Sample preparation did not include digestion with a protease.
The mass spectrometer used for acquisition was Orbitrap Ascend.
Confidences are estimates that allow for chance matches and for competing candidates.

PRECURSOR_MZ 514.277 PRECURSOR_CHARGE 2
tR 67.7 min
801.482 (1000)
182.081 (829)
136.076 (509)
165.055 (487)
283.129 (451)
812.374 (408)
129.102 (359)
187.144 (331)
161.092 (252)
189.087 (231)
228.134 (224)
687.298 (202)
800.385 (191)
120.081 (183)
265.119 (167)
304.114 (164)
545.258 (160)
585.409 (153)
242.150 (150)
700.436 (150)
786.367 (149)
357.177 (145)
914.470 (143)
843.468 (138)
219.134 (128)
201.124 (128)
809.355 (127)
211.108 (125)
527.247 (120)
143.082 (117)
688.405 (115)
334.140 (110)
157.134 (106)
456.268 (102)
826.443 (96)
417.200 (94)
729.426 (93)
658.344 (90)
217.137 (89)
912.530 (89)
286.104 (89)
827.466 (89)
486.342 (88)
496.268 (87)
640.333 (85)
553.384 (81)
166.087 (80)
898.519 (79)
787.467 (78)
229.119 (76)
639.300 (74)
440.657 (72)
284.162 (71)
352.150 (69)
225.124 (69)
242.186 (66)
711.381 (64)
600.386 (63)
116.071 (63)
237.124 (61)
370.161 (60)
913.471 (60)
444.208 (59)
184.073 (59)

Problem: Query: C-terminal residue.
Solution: Tyrosine (Y).

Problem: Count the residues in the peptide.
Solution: The peptide is 9 residues long.

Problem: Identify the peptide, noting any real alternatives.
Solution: IKFPTASTY
Confidence: high, 99%
Other candidates: none

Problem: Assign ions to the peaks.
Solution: immonium F at 120.081 | immonium Y at 136.076 | y1 at 182.081 | b2 at 242.186 | y2-H2O at 265.119 | y2 at 283.129 | y3-H2O at 352.150 | int PTAS at 357.177 | y3 at 370.161 | y6 at 639.300 | y7 at 786.367 | y8 at 914.470

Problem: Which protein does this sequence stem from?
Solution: Ligand-dependent nuclear receptor corepressor-like protein (LCORL, Q8N3X6), residues 373 to 381.

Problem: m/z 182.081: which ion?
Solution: Peak m/z 182.081 -> y1: the last residue (Y), charge 1+.